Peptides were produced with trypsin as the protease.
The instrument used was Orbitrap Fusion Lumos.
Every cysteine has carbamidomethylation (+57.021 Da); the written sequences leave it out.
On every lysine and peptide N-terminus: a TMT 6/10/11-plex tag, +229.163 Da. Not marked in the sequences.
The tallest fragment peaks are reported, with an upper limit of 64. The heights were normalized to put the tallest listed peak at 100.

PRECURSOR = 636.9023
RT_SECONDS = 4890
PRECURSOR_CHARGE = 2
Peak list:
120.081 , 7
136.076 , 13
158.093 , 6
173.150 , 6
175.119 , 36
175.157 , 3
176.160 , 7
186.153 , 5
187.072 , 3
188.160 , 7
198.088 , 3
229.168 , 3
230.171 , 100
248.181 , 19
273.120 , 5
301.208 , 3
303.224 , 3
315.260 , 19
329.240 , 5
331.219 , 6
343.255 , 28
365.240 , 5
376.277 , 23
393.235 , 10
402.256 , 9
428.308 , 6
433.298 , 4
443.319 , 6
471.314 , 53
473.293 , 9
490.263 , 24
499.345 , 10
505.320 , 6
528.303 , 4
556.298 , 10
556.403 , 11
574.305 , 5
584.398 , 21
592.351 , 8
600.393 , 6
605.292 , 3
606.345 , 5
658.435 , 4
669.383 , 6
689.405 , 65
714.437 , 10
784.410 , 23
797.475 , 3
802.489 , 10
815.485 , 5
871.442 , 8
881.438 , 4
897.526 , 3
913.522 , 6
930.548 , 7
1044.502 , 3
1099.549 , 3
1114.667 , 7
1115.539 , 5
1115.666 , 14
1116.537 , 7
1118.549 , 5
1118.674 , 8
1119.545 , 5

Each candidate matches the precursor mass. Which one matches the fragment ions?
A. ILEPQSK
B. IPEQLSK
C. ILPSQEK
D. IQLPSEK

The answer is D. Counting the matched b and y ions gives 4 for A, 4 for B, 5 for C and 10 for D.

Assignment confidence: 99%
Peaks accounted for:
y1: 376.277
y2: 505.320
y3: 592.351
y4: 689.405
y5: 802.489
y6: 930.548
b1: 343.255
b2: 471.314
b3: 584.398
b6: 897.526
y5-NH3^2: 393.235
y6-NH3: 913.522
a1: 315.260
a2: 443.319
a3: 556.403
intact tag: 230.171
Likely co-fragmented peptide: YYLDSLDR, charge 2, m/z 637.34; its peaks: y1 175.119, y4 490.263, b2 556.298, y5 605.292, b3 669.383, b4 784.410, b5 871.442, y7 881.438, b7 1099.549